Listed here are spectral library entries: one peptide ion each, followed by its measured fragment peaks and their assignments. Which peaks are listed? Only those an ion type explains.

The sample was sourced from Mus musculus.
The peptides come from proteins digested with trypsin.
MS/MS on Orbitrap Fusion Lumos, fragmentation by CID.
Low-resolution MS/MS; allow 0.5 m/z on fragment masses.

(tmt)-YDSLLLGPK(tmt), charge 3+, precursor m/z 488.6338
237.2, 0.34 <y2^2>
265.7, 0.14 <y3^2>
322.2, 0.19 <y4^2>
376.2, 0.17 <y1>
377.2, 0.04 <y1 iso1>
411.2, 0.20 <b5^2>
467.8, 0.92 <b6^2>
470.3, 0.12 <y7-NH3^2 or y7-H2O^2>
473.2, 1.00 <y2>
474.4, 0.40 <y2 iso1>
482.6, 0.27 <p-H2O^3>
496.2, 0.15 <b7^2>
530.2, 0.62 <y3>
531.3, 0.13 <y3 iso1>
708.4, 0.11 <b4>
709.4, 0.03 <b4 iso1>
821.4, 0.45 <b5>
822.5, 0.11 <b5 iso1>
934.5, 0.07 <b6>
Probability: 0.99

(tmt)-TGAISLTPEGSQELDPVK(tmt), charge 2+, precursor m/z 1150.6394
376.1, 0.14 <y1>
459.2, 0.08 <b3>
544.3, 0.05 <a4>
572.3, 1.00 <y3 or b4>
641.3, 0.07 <b5-H2O>
659.4, 0.14 <b5>
660.2, 0.04 <b5 iso1>
687.3, 0.03 <y4>
754.2, 0.06 <b6-H2O>
772.3, 0.17 <b6>
873.3, 0.23 <b7>
1057.3, 0.06 <y7>
1099.5, 0.06 <b9>
1156.5, 0.04 <b10>
1427.4, 0.22 <y11>
1500.6, 0.05 <b13>
1924.7, 0.04 <b17>
Probability: 0.99